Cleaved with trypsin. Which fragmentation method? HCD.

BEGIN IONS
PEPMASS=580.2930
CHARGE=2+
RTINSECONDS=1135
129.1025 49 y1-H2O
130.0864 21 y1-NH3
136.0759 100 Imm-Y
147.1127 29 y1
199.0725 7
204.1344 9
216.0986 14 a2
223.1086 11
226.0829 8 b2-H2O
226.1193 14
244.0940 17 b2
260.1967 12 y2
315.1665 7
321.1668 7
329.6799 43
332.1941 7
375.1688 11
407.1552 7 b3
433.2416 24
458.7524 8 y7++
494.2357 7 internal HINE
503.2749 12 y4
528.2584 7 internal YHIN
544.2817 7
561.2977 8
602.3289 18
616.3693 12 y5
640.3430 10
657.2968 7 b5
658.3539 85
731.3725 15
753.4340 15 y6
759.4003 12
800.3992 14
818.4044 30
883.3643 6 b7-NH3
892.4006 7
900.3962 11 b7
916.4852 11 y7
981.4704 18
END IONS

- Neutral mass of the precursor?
  Mass (neutral) 1158.571 Da, computed as (m/z − 1.00728) × 2.

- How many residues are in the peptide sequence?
  Length: 9 residues.

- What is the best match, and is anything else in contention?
  NEYHINEIK
Conf.: 99%
Alternative assignments: n/a
Likely co-fragmented peptide: KPYNVESYTPQTQGK, 3+, precursor 580.63. Ions: y2 204.1344, y3 332.1941, y4 433.2416, y5 561.2977, b5 602.3289, y6 658.3539, b6 731.3725, y7 759.4003, b7 818.4044, b8 981.4704